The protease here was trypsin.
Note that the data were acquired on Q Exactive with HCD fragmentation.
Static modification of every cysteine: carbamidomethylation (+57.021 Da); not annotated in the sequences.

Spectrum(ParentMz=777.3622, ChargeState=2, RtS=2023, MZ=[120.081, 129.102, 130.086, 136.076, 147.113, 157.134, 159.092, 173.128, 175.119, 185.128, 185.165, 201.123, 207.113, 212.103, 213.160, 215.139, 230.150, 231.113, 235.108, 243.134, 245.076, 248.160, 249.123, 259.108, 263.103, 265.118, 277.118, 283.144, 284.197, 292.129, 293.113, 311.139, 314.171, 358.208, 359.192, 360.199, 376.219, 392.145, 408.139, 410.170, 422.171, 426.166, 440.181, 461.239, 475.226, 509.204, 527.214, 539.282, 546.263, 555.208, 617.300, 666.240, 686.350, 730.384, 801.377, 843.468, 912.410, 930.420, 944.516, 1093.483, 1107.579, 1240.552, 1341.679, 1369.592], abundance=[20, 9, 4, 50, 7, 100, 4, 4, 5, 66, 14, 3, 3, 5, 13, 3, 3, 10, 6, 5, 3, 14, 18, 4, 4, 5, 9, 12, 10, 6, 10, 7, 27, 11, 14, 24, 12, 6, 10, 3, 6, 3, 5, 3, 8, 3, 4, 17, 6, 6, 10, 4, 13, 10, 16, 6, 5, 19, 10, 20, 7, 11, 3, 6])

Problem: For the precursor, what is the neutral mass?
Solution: Applying (m/z − 1.00728) × 2 yields 1552.710 Da.

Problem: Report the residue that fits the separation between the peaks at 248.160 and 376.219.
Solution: They sit 128.059 apart, and that matches glutamine (Q) (residue mass 128.059).

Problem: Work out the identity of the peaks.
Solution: 147.11 = y1, 248.16 = y2, 376.22 = y3, 539.28 = y4, 686.35 = y5, 801.38 = y6, 930.42 = y7, 1093.48 = y8, 1240.55 = y9, 1369.59 = y10, 185.13 = b2, 314.17 = b3, 461.24 = b4, 129.10 = y1-H2O, 130.09 = y1-NH3, 230.15 = y2-H2O, 358.21 = y3-H2O, 359.19 = y3-NH3, 912.41 = y7-H2O, 157.13 = a2, 215.14 = int(IE-CO), 235.11 = int(DF-CO), 243.13 = int(IE), 245.08 = int(ED), 249.12 = int(EF-CO), 259.11 = int(EF-H2O), 263.10 = int(DF), 265.12 = int(YE-CO), 277.12 = int(EF), 283.14 = int(FY-CO), 292.13 = int(YQ), 293.11 = int(YE), 311.14 = int(FY), 392.15 = int(EDF), 408.14 = int(YED), 422.17 = int(EFY-H2O), 426.17 = int(DFY), 440.18 = int(EFY), 555.21 = int(FYED), 120.08 = Imm-F, 136.08 = Imm-Y

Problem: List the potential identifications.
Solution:
* AIEFYEDFYQTK	0.99

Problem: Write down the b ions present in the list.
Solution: b2, b3 and b4.

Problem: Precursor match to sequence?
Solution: Calc. m/z 777.3616, error +0.8 ppm.